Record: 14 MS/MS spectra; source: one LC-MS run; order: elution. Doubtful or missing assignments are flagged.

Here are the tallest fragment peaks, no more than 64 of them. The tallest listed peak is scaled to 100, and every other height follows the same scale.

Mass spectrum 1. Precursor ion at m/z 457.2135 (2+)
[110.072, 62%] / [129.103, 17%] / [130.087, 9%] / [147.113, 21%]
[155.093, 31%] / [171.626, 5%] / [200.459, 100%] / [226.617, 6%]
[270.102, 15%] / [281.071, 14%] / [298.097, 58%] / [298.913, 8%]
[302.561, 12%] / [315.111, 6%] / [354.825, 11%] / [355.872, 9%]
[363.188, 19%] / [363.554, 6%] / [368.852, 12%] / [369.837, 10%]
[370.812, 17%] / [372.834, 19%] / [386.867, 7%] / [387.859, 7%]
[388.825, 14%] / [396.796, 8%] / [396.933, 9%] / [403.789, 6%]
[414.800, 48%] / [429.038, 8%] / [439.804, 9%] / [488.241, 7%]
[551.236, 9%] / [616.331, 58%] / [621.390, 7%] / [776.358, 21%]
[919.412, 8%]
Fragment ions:
| m/z | ion |
|---|---|
| 147.113 | y(1) +K |
| 363.188 | y(3) +SE |
| 616.331 | y(6) +PGV |
| 776.358 | y(7) +C[Carbamidomethyl] |
| 298.097 | b(2) +HC[Carbamidomethyl] |
| 551.236 | b(5) +PGV |
| 129.103 | y(1)-H2O |
| 130.087 | y(1)-NH3 |
| 270.102 | a(2) |
| 315.111 | int. C[Carbamidomethyl]PG |
| 110.072 | H immonium |
Candidate: HC[Carbamidomethyl]PGVSEK, probability 0.70

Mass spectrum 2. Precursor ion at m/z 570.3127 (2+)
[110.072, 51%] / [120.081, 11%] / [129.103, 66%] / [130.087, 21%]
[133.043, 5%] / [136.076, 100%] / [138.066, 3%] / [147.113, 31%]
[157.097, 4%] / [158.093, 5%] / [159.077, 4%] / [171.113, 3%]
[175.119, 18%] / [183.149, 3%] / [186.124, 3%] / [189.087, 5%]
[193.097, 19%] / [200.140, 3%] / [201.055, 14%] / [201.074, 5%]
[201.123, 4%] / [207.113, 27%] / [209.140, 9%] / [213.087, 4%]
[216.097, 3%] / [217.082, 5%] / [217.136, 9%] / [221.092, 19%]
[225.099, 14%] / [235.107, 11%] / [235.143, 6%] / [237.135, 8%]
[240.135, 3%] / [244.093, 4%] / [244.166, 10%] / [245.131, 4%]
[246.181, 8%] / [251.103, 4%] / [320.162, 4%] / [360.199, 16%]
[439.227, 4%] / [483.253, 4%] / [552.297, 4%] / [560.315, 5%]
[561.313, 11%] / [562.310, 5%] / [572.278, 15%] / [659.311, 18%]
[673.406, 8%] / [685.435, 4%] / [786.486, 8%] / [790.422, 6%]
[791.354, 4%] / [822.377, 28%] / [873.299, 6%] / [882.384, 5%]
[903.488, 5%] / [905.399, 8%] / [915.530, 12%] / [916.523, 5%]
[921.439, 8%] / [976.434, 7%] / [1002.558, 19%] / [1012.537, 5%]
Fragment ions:
| m/z | ion |
|---|---|
| 175.119 | y(1) +R |
| 560.315 | y(5) |
| 673.406 | y(6) +L |
| 786.486 | y(7) +I |
| 915.530 | y(8) +E |
| 1002.558 | y(9) +S |
| 225.099 | b(2) +HS |
| 483.253 | b(9)²⁺ |
| 158.093 | y(1)-NH3 |
| 561.313 | precursor-H2O²⁺ |
| 110.072 | H immonium |
Candidate: HSEILTGNLR, probability 0.95

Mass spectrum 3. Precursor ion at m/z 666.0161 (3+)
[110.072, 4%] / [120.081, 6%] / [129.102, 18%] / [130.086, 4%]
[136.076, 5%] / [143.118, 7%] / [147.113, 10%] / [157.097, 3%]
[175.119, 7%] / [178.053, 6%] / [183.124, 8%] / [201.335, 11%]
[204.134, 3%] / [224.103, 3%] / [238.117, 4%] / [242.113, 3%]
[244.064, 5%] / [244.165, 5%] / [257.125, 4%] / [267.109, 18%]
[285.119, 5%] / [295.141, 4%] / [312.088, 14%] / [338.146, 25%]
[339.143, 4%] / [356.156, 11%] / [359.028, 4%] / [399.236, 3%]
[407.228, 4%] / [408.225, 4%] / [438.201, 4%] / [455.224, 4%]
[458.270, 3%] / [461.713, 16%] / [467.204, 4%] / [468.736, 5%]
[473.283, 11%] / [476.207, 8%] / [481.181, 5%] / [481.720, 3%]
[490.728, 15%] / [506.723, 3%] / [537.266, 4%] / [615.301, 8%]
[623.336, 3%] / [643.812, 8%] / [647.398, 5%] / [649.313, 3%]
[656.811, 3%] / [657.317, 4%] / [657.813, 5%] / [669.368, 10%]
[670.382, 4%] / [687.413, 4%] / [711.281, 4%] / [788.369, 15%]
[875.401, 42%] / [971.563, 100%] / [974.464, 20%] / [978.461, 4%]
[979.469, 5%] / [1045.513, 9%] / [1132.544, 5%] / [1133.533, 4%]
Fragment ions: no ion series assigned
Candidate: no peptide assigned

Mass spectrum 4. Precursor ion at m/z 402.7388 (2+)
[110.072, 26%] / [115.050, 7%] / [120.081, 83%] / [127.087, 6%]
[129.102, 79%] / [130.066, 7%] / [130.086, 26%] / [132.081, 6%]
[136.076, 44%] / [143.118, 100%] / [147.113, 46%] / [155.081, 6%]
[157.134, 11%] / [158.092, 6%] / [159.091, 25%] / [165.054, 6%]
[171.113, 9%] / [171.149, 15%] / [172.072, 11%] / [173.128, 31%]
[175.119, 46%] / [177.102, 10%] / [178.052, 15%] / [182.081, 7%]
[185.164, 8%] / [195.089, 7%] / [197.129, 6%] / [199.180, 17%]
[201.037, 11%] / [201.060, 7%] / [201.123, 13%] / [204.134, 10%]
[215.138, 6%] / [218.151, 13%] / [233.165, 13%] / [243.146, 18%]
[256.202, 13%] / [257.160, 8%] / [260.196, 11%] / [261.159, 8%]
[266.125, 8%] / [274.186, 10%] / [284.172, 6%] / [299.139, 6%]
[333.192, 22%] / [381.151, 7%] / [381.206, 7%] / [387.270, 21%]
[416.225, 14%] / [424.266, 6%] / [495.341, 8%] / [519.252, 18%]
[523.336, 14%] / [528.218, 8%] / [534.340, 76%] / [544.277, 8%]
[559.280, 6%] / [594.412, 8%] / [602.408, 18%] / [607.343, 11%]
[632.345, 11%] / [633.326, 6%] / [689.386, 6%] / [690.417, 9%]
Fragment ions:
| m/z | ion |
|---|---|
| 175.119 | y(1) +R |
| 274.186 | y(2) +V |
| 387.270 | y(3) +L |
| 534.340 | y(4) +F |
| 115.050 | b(2) +GG |
| 172.072 | b(3) +G |
| 158.092 | y(1)-NH3 |
| 257.160 | y(2)-NH3 |
| 120.081 | F immonium |
Candidate: GGGVFLVR, probability 0.90

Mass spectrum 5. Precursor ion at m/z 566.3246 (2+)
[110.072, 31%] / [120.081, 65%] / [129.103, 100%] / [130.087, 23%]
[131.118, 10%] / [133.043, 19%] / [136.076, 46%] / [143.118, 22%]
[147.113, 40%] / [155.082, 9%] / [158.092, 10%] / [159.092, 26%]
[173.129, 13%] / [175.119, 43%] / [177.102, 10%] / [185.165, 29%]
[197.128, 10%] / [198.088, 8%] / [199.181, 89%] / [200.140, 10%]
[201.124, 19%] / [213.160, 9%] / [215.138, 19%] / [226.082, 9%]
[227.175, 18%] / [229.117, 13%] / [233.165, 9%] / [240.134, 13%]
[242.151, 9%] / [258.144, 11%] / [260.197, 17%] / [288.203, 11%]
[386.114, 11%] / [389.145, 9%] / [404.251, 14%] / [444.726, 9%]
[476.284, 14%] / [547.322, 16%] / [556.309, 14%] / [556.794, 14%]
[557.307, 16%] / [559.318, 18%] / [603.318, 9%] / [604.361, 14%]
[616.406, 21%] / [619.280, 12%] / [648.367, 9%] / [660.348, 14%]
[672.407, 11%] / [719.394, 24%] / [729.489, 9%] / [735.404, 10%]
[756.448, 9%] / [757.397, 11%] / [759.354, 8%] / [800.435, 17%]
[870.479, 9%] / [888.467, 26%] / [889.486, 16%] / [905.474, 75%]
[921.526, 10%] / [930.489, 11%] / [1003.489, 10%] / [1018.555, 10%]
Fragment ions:
| m/z | ion |
|---|---|
| 147.113 | y(1) +K |
| 404.251 | y(3) +KE |
| 604.361 | y(5) +SI |
| 719.394 | y(6) +D |
| 905.474 | y(7) +W |
| 1018.555 | y(8) +I |
| 227.175 | b(2) +II |
| 129.103 | y(1)-H2O |
| 130.087 | y(1)-NH3 |
| 258.144 | y(2)-H2O |
| 444.726 | y(7)-NH3²⁺ |
| 199.181 | a(2) |
| 389.145 | int. WDS |
| 159.092 | W immonium |
Candidate: IIWDSIKEK, probability 0.95

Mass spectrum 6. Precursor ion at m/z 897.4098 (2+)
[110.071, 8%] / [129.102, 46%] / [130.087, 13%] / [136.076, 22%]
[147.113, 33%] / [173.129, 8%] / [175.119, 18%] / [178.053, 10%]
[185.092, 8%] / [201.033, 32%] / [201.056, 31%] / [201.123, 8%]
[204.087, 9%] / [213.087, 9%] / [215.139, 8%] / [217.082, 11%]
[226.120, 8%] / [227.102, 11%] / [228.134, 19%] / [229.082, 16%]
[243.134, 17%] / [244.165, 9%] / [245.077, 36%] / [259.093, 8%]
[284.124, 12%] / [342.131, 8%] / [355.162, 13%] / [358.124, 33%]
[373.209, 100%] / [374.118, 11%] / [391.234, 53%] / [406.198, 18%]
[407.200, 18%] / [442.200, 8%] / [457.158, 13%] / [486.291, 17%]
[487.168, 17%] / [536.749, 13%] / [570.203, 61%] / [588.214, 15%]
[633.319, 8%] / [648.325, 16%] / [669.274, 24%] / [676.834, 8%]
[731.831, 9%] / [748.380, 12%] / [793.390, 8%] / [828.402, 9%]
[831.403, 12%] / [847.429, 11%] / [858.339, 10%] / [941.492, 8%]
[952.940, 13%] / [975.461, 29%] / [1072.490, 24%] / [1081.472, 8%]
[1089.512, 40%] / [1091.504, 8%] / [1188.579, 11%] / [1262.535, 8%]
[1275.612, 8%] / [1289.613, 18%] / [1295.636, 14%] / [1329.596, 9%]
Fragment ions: no ion series assigned
Candidate: unassigned

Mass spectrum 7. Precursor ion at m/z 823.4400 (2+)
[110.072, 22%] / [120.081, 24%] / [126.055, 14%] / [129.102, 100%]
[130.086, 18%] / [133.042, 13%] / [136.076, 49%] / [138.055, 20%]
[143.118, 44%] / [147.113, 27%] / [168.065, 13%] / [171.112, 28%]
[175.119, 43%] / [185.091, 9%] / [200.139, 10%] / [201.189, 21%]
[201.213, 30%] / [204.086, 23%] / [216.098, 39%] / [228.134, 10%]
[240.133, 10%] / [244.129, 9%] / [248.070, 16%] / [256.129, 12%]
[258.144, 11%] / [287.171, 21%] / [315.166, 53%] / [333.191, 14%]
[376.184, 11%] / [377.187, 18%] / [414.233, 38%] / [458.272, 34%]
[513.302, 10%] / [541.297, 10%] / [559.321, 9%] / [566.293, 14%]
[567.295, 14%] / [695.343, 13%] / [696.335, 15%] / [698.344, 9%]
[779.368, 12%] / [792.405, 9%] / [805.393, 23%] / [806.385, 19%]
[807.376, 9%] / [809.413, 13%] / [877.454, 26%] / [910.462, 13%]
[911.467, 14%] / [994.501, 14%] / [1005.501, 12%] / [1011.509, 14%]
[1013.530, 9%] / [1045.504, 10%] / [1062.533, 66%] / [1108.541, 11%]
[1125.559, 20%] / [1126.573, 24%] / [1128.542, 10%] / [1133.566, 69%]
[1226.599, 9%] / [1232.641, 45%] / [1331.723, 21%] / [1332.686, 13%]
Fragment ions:
| m/z | ion |
|---|---|
| 175.119 | y(1) +R |
| 458.272 | y(4) +PSV |
| 559.321 | y(5) +T |
| 877.454 | y(8) +GNF |
| 1005.501 | y(9) +Q |
| 1062.533 | y(10) +G |
| 1133.566 | y(11) +A |
| 567.295 | y(11)²⁺ |
| 1232.641 | y(12) +V |
| 1331.723 | y(13) +V |
| 216.098 | b(3) +SGA |
| 315.166 | b(4) +V |
| 414.233 | b(5) +V |
| 513.302 | b(6) +V |
| 1045.504 | y(10)-NH3 |
| 809.413 | b(10)-NH3 |
| 287.171 | a(4) |
| 228.134 | int. GAV |
| 120.081 | F immonium |
Candidate: SGAVVVAGQGNFTPSVR, probability 0.99

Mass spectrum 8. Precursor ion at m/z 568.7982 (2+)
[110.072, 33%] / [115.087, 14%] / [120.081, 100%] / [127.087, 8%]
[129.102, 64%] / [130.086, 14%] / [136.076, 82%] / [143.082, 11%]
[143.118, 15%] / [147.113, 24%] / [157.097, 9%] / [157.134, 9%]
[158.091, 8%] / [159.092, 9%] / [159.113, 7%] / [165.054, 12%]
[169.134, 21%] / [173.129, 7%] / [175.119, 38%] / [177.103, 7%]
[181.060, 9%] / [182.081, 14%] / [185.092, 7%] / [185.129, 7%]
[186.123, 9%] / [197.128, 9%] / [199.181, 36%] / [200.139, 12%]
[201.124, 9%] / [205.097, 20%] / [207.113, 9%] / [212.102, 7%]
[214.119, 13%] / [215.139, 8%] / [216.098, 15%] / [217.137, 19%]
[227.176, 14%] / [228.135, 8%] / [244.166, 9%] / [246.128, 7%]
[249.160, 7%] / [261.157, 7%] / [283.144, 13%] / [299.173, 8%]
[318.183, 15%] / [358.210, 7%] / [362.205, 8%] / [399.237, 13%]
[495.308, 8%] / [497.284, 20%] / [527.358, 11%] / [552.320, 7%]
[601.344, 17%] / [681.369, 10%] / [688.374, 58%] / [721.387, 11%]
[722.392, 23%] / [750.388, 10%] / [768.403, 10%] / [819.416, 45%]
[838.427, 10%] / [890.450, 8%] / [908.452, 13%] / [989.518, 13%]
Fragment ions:
| m/z | ion |
|---|---|
| 175.119 | y(1) +R |
| 601.344 | y(6) |
| 688.374 | y(7) +S |
| 819.416 | y(8) +M |
| 989.518 | y(10) +GL |
| 205.097 | b(2) +FG |
| 318.183 | b(3) +L |
| 158.091 | y(1)-NH3 |
| 177.103 | a(2) |
| 120.081 | F immonium |
Candidate: FGLMSGNVGVR, probability 0.95

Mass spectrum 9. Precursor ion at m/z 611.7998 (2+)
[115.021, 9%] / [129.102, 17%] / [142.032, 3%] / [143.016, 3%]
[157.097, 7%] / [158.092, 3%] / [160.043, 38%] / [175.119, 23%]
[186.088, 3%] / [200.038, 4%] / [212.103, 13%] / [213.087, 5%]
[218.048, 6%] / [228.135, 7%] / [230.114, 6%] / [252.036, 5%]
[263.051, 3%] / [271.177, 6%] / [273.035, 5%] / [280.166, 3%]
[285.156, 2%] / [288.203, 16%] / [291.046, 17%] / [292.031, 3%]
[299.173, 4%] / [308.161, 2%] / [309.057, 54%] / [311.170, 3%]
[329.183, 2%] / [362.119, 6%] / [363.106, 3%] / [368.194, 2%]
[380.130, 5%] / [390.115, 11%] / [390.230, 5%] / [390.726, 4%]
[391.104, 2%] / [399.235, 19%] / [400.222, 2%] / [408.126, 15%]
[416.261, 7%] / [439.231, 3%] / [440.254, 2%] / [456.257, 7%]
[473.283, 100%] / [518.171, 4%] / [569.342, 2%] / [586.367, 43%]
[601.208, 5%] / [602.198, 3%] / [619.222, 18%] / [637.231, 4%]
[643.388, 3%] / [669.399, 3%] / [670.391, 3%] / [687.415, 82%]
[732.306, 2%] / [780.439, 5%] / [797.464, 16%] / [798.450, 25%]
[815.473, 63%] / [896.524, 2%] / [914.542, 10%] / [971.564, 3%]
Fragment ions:
| m/z | ion |
|---|---|
| 175.119 | y(1) +R |
| 473.283 | y(4) +NLA |
| 586.367 | y(5) +I |
| 687.415 | y(6) +T |
| 637.231 | b(5) |
| 158.092 | y(1)-NH3 |
| 456.257 | y(4)-NH3 |
| 569.342 | y(5)-NH3 |
| 669.399 | y(6)-H2O |
| 670.391 | y(6)-NH3 |
| 798.450 | y(7)-H2O |
| 400.222 | y(7)-NH3²⁺ |
| 518.171 | b(4)-H2O |
| 619.222 | b(5)-H2O |
| 732.306 | b(6)-H2O |
| 228.135 | int. IN |
| 299.173 | int. NLA |
| 311.170 | int. TIN-H2O |
| 329.183 | int. TIN |
Candidate: C[Carbamidomethyl]VM[Oxidation]ETINLAR, probability 0.80

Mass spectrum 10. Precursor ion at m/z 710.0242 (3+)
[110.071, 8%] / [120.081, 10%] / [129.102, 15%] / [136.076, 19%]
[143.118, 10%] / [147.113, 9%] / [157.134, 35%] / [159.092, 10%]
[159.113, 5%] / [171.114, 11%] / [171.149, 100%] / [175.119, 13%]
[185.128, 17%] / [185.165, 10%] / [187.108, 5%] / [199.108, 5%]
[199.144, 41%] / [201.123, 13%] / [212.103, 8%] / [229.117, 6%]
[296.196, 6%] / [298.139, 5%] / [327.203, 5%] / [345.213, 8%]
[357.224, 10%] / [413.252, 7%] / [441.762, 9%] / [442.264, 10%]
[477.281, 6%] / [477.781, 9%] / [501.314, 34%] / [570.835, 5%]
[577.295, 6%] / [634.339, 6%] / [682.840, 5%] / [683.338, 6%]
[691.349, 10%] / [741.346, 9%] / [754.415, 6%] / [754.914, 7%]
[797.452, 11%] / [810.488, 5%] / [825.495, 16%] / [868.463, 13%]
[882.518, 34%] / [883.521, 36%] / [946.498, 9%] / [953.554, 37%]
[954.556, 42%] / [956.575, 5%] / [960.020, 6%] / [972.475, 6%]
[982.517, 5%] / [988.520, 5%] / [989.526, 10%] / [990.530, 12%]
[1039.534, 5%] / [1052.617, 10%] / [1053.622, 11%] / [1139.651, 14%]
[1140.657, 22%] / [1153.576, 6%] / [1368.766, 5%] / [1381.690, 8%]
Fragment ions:
| m/z | ion |
|---|---|
| 147.113 | y(1) +K |
| 946.498 | y(10) |
| 972.475 | y(19)²⁺ |
| 185.128 | b(2) +AI |
| 129.102 | y(1)-H2O |
| 157.134 | a(2) |
| 110.071 | H immonium |
| 159.092 | W immonium |
Candidate: AIATGWGHTTWGGSGSNNLLK, probability 0.35

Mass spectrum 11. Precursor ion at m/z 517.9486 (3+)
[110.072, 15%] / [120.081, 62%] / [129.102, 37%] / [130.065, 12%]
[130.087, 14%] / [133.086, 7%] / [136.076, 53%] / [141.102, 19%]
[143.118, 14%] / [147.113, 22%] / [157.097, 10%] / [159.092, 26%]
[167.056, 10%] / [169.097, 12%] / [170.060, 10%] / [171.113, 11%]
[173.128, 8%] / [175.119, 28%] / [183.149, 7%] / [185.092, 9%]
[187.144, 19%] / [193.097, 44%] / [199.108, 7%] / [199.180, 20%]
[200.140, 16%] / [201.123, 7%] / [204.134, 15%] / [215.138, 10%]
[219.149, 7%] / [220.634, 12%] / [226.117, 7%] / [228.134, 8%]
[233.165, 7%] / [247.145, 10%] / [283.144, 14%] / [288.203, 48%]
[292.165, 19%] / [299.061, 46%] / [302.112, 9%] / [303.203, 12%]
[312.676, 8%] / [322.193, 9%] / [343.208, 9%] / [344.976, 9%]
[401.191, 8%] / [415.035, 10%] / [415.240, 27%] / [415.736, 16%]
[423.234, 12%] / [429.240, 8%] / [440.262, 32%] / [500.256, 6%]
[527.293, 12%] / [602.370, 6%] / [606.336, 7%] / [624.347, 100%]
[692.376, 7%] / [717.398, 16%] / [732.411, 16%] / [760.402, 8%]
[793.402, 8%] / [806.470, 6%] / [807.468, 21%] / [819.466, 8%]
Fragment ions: no ion series assigned
Candidate: no peptide assigned

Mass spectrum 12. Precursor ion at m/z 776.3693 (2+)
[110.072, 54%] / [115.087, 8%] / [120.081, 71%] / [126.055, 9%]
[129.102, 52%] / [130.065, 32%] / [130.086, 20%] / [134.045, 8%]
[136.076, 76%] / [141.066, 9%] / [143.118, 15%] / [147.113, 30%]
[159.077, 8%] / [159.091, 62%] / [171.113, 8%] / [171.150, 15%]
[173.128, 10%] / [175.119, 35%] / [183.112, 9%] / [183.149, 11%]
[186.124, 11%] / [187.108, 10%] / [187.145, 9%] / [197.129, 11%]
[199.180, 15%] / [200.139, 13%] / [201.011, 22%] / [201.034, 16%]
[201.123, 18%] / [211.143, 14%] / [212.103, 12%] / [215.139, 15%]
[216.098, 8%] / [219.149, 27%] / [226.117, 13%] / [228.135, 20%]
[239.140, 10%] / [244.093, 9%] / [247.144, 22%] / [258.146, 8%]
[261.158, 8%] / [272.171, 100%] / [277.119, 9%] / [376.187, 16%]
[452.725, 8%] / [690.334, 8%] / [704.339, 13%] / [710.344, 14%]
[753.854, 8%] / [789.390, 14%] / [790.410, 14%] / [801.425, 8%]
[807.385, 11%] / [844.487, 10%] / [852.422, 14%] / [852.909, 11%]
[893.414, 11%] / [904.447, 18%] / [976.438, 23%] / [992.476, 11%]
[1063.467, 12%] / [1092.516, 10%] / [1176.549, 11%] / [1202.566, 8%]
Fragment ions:
| m/z | ion |
|---|---|
| 175.119 | y(1) +R |
| 272.171 | y(2) +P |
| 976.438 | y(8) |
| 1063.467 | y(9) +S |
| 1176.549 | y(10) +I |
| 247.144 | b(2) +VF |
| 376.187 | b(3) +E |
| 219.149 | a(2) |
| 120.081 | F immonium |
Candidate: VFEISPEFDTDPR, probability 0.85

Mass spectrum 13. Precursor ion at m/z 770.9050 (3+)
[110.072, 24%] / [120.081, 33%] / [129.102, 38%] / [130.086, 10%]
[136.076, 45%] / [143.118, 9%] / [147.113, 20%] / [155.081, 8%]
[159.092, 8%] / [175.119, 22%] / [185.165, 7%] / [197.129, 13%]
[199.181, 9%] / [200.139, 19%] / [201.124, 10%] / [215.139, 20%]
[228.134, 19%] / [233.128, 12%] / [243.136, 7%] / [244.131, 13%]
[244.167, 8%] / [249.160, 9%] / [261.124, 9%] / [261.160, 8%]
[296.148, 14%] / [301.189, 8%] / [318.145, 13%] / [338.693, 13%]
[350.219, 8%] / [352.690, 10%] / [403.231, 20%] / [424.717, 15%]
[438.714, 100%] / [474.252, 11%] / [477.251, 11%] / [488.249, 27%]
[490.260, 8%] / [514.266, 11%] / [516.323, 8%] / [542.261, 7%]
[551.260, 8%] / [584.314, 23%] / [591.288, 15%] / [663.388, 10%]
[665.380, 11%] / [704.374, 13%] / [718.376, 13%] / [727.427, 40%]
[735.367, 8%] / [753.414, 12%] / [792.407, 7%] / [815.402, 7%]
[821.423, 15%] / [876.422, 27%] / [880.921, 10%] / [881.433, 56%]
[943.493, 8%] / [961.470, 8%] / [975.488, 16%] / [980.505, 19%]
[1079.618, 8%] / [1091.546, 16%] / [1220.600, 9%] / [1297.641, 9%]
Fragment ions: no ion series assigned
Candidate: not identified

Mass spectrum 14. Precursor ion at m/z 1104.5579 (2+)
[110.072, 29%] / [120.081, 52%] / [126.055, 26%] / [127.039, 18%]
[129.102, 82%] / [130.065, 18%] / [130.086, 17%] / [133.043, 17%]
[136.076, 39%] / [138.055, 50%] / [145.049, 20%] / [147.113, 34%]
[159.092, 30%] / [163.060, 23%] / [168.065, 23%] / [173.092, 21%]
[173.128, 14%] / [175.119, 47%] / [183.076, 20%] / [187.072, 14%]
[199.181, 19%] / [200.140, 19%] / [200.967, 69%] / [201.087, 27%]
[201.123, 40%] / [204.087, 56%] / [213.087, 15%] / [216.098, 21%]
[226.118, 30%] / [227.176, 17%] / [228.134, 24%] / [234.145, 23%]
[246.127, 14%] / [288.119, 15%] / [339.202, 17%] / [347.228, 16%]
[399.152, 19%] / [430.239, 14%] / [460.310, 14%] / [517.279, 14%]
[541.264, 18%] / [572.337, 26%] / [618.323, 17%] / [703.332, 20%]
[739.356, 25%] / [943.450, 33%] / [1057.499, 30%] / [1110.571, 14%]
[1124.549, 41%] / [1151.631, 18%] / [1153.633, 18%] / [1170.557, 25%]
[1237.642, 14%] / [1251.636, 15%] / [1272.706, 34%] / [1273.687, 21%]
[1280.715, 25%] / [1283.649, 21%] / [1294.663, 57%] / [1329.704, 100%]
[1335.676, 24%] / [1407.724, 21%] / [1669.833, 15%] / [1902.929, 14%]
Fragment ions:
| m/z | ion |
|---|---|
| 147.113 | y(1) +K |
| 739.356 | y(7) |
| 1124.549 | y(11) |
| 1237.642 | y(12) +L |
| 1294.663 | y(13) +G |
| 173.092 | b(2) +TA |
| 288.119 | b(3) +D |
| 129.102 | y(1)-H2O |
| 130.086 | y(1)-NH3 |
| 200.140 | y(2)-H2O |
| 201.123 | y(2)-NH3 |
| 1251.636 | b(14)-H2O |
| 228.134 | int. GGL |
| 120.081 | F immonium |
Candidate: TADASQGGLLGLGQSLSSAEFAK, probability 0.90

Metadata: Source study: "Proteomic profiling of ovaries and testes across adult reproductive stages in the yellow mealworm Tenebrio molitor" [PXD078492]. The specimen is from Tenebrio molitor. Experimental condition: material: ovary; time: 1 days post-eclosion. The digest was prepared with trypsin. Fragmentation was carried out by HCD, with Q Exactive HF as the instrument.